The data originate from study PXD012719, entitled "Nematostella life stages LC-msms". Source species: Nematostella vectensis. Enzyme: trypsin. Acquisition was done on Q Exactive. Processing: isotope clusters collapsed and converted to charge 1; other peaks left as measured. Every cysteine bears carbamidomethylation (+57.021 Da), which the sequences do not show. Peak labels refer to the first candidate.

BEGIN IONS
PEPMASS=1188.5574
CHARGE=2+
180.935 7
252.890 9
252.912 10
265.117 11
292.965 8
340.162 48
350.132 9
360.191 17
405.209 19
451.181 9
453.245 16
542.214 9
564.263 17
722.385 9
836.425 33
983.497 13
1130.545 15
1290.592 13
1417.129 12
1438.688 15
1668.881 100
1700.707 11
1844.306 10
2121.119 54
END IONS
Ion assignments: y8 836.425 | y4 405.209 | b3-H2O 360.191 | b5 564.263 | y10 1130.545 | y9 983.497 | y11 1290.592 | y7 722.385 | internal-TYAD 451.181 | internal-YAD 350.132
Call: ITYADIDFFCFFNGFINSGK
Conf.: 0.90
Lower-ranked matches: n/a
Modifications: only the fixed ones
Formula: C113H154N24O31S
Calculated mass: 2375.0933 Da
Precursor mass error: +2.9 ppm
Cleavages seen: 7 of 19
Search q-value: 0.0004
Observed mass: 2375.100 Da
Stretches of unproven order: I1-D5, I6-F9, G14-I16, N17-K20